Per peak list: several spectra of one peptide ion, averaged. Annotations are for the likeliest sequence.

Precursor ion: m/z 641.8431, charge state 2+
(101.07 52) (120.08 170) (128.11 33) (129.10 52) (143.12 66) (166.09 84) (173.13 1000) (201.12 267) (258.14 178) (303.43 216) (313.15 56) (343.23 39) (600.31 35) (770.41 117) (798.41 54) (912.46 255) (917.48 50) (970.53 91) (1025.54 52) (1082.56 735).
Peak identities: y1 166.09, y2 313.15, y6 798.41, y7 912.46, y8 1025.54, y9 1082.56, b2 201.12, b3 258.14, b9 970.53, a2 173.13, immonium F 120.08
Best match: TVGINTRIDFF
Conf.: firm, 99%
Modifications: none
Share of listed intensity explained: 82%
Bond coverage: 6 of 10

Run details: Source species: Escherichia coli. Fragmentation type: HCD.